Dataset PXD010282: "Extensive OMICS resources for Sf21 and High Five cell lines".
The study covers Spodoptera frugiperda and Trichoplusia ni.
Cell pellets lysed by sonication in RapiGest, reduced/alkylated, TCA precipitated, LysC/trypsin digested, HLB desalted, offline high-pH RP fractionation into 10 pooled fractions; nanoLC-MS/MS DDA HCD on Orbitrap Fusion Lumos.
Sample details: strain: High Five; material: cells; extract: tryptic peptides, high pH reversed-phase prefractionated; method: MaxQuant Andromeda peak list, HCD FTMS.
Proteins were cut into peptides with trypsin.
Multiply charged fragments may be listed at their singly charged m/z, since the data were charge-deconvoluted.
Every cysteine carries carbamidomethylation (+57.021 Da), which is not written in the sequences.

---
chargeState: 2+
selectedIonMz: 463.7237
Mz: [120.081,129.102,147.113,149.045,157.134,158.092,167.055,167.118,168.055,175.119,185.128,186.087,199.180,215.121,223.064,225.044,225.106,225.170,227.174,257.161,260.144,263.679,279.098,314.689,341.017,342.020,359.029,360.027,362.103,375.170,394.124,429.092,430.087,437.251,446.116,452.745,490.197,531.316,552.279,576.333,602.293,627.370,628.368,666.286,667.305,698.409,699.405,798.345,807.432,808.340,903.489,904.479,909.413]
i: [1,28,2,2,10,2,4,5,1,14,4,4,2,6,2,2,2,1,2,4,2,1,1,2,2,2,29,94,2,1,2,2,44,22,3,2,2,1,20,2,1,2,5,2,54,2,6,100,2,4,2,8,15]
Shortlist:
* KMDDYVR	99%
PTMs: none
Chemical formula: C39H63N11O13S
Calculated mass: 925.4328 Da
Share of listed intensity explained: 42%
Backbone bonds with an ion: 5 of 6
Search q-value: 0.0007
Stretches of unproven order: Y5-V6
Annotation:
m/z 158.09: y1-17
m/z 175.12: y1
m/z 257.16: y2-17
m/z 260.14: b2
m/z 279.10: int. DY
m/z 362.10: int. MDD
m/z 375.17: b3
m/z 394.12: int. DDY
m/z 437.25: y3
m/z 490.20: b4
m/z 552.28: y4
m/z 667.31: y5
m/z 798.35: y6